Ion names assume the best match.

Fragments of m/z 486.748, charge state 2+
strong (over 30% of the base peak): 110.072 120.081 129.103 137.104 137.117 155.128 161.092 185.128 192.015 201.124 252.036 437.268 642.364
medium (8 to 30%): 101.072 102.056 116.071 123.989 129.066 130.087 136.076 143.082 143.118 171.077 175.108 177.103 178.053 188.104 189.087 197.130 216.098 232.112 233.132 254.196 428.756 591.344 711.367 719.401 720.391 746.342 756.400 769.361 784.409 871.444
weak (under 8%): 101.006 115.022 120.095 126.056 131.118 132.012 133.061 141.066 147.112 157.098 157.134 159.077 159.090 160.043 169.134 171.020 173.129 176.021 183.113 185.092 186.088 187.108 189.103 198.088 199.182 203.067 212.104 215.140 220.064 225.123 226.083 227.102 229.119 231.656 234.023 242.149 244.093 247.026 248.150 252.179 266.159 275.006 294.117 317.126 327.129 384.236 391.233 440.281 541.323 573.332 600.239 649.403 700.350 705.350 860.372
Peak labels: 155.128 is y1, 254.196 is y2, 440.281 is y3, 541.323 is y4, 784.409 is y6, 871.444 is y7, 189.087 is b2, 137.117 is y1-H2O, 171.077 is b2-H2O, 161.092 is a2, 101.072 is Q immonium, 159.090 is W immonium
Suggested sequence: TSDQTWVK[Label:13C(6)15N(2)]
Probability: 0.90
Mods: a heavy SILAC label on K8
Elemental formula: C36[13C]6H65N9[15N]2O15
Calculated monoisotopic mass: 971.4804 Da
Backbone bonds with an ion: 6 of 7
Protein match: Cytoplasmic dynein 1 heavy chain 1 (DYNC1H1, Q14204)
Protein positions: 2695-2702

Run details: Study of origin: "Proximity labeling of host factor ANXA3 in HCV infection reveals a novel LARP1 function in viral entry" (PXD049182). Recorded for this sample: organism: Homo sapiens; hepatitis C virus; strain: Huh7.5; material: cell lysate streptavidin pull-down; extract: biotinylated proteins, streptavidin enrichment, in-gel trypsin digest. Digestion enzyme: trypsin. Spectra were acquired by HCD fragmentation; the instrument was Q Exactive.